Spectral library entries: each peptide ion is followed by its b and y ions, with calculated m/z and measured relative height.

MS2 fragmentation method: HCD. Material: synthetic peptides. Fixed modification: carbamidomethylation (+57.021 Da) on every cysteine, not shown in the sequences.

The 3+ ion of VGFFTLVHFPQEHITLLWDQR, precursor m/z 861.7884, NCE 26
[175.119, 9] = y1
[303.178, 95] = y2
[304.166, 11] = b3
[591.325, 17] = y9^2+
[604.284, 10] = y4
[665.366, 11] = b6
[717.368, 15] = y5
[768.402, 40] = y12^2+
[770.391, 69] = b13^2+
[826.933, 60] = b14^2+
[830.452, 9] = y6
[841.936, 52] = y13^2+
[910.466, 82] = y14^2+
[931.500, 66] = y7
[933.999, 27] = b16^2+
[960.000, 66] = y15^2+
[990.541, 32] = b17^2+
[1016.542, 28] = y16^2+
[1044.584, 30] = y8
[1048.562, 30] = b9
[1067.066, 42] = y17^2+
[1140.600, 38] = y18^2+
[1141.094, 100] = b19^2+
[1535.797, 13] = y12

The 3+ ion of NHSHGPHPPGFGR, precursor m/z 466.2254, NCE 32
[175.119, 27] = y1
[252.109, 37] = b2
[267.114, 3] = b5^2+
[267.145, 30] = y5^2+
[315.672, 99] = y6^2+
[339.141, 3] = b3
[384.170, 16] = b7^2+
[436.230, 15] = y4
[461.238, 17] = y9^2+
[529.768, 17] = y10^2+
[533.283, 97] = y5
[573.284, 43] = y11^2+
[630.336, 100] = y6
[767.333, 18] = b7
[864.448, 11] = y8
[921.469, 9] = y9

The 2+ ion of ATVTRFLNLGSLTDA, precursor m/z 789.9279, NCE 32
[173.092, 14] = b2
[205.082, 32] = y2
[306.130, 42] = y3
[373.208, 3] = b4
[419.214, 7] = y4
[452.256, 13] = b8^2+
[508.798, 14] = b9^2+
[529.309, 27] = b5
[537.309, 11] = b10^2+
[580.825, 11] = b11^2+
[676.378, 16] = b6
[687.891, 10] = b13^2+
[789.462, 100] = b7
[903.505, 80] = b8
[1016.589, 49] = b9
[1073.610, 51] = b10
[1160.642, 81] = b11
[1206.648, 4] = y11
[1273.726, 36] = b12
[1307.695, 6] = y12
[1374.774, 5] = b13
[1406.764, 5] = y13

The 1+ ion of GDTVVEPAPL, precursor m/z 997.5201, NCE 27
[229.155, 95] = y2
[274.103, 4] = b3
[300.192, 14] = y3
[373.172, 16] = b4
[397.245, 100] = y4
[472.240, 19] = b5
[526.287, 21] = y5
[601.283, 33] = b6
[625.356, 5] = y6
[698.336, 5] = b7
[769.373, 40] = b8
[825.472, 1] = y8
[866.425, 2] = b9

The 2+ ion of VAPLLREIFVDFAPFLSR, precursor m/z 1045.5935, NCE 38
[171.113, 8] = b2
[175.119, 61] = y1
[268.166, 10] = b3
[619.356, 25] = y5
[690.393, 8] = y6
[837.462, 100] = y7
[952.489, 24] = y8
[960.541, 25] = y16^2+
[1051.557, 11] = y9
[1198.625, 12] = y10
[1253.725, 72] = b11
[1311.710, 10] = y11
[1400.794, 9] = b12
[1440.752, 9] = y12
[1471.831, 19] = b13

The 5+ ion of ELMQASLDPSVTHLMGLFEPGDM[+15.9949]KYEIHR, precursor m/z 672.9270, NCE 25
[175.119, 5] = y1
[243.134, 9] = b2
[312.178, 2] = y2
[374.174, 3] = b3
[421.205, 34] = y10^3+
[496.753, 6] = y7^2+
[502.233, 6] = b4
[554.305, 3] = y4
[573.270, 11] = b5
[582.777, 6] = y9^2+
[631.303, 100] = y10^2+
[660.302, 14] = b6
[695.825, 6] = y11^2+
[717.368, 3] = y5
[730.687, 3] = y18^3+
[763.710, 5] = y19^3+
[769.359, 8] = y12^2+
[792.721, 12] = y20^3+
[825.072, 86] = y21^3+
[845.463, 4] = y6
[854.412, 8] = y14^2+
[855.913, 6] = b16^2+
[863.414, 30] = y22^3+
[888.413, 6] = b8
[901.109, 5] = y23^3+
[912.455, 7] = b17^2+
[919.932, 5] = y15^2+

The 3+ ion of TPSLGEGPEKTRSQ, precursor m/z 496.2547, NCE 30
[147.076, 2] = y1
[199.108, 18] = b2
[234.108, 1] = y2
[286.140, 3] = b3
[310.180, 4] = y5^2+
[390.210, 2] = y3
[399.224, 1] = b4
[423.227, 6] = y7^2+
[451.738, 26] = y8^2+
[456.245, 1] = b5
[491.257, 11] = y4
[516.259, 5] = y9^2+
[544.770, 52] = y10^2+
[549.277, 1] = b11^2+
[585.288, 1] = b6
[601.312, 32] = y11^2+
[619.352, 6] = y5
[642.309, 2] = b7
[644.828, 100] = y12^2+
[670.844, 1] = b13^2+
[693.355, 24] = y13^2+
[748.395, 2] = y6
[845.448, 3] = y7
[868.405, 1] = b9
[902.469, 4] = y8
[1031.512, 1] = y9
[1088.533, 2] = y10

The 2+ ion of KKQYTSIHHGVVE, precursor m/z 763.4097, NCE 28
[257.197, 20] = b2
[385.256, 12] = b3
[540.278, 30] = y5
[562.304, 25] = b9^2+
[590.815, 31] = b10^2+
[640.349, 95] = b11^2+
[677.337, 16] = y6
[689.883, 100] = b12^2+
[978.500, 20] = y9
[986.542, 36] = b8
[1141.564, 23] = y10
[1269.622, 30] = y11

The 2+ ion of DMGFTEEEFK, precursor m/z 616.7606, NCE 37
[147.113, 44] = y1
[247.075, 88] = b2
[294.181, 75] = y2
[304.096, 64] = b3
[423.224, 20] = y3
[552.266, 45] = y4
[681.309, 30] = y5
[782.357, 76] = y6
[929.425, 20] = y7
[986.447, 100] = y8

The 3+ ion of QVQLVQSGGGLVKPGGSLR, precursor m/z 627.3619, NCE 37
[175.119, 8] = y1
[228.134, 20] = b2
[288.203, 1] = y2
[293.669, 5] = y6^2+
[356.193, 9] = b3
[357.716, 5] = y7^2+
[375.235, 1] = y3
[432.257, 2] = y4
[463.793, 1] = y9^2+
[469.277, 3] = b4
[489.278, 7] = y5
[492.303, 2] = y10^2+
[520.814, 3] = y11^2+
[549.325, 8] = y12^2+
[586.331, 100] = y6
[592.841, 17] = y13^2+
[656.870, 12] = y14^2+
[696.404, 2] = b6
[706.404, 11] = y15^2+
[714.426, 29] = y7
[762.946, 4] = y16^2+
[813.494, 18] = y8
[826.976, 2] = y17^2+
[926.578, 3] = y9
[983.600, 4] = y10
[1040.621, 4] = y11
[1097.643, 11] = y12
[1166.653, 1] = b12
[1184.675, 19] = y13
[1312.733, 6] = y14
[1411.802, 2] = y15
[1524.886, 1] = y16

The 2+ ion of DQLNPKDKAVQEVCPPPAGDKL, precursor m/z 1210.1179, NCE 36
[244.093, 34] = b2
[260.197, 5] = y2
[357.177, 14] = b3
[432.245, 5] = y4
[471.220, 4] = b4
[503.282, 2] = y5
[600.335, 21] = y6
[697.388, 56] = y7
[794.441, 100] = y8
[811.394, 10] = b7
[813.401, 2] = b14^2+
[939.489, 6] = b8
[954.471, 15] = y9
[975.012, 10] = y18^2+
[1010.527, 8] = b9
[1032.033, 3] = y19^2+
[1053.540, 4] = y10
[1088.575, 2] = y20^2+
[1109.595, 8] = b10
[1144.571, 3] = b21^2+
[1152.604, 3] = y21^2+
[1182.582, 3] = y11
[1310.641, 4] = y12
[1366.696, 2] = b12

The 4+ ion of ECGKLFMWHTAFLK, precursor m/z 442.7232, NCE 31
[147.113, 93] = y1
[260.197, 43] = y2
[290.081, 4] = b2
[345.181, 3] = y8^3+
[358.708, 67] = y6^2+
[394.204, 5] = y9^3+
[407.265, 32] = y3
[451.748, 89] = y7^2+
[474.597, 7] = y11^3+
[478.302, 39] = y4
[493.604, 28] = y12^3+
[517.268, 85] = y8^2+
[546.948, 21] = y13^3+
[579.350, 100] = y5
[590.802, 62] = y9^2+
[645.792, 4] = b10^2+
[647.344, 38] = y10^2+
[681.310, 4] = b11^2+
[716.409, 100] = y6
[902.488, 49] = y7
[1033.529, 14] = y8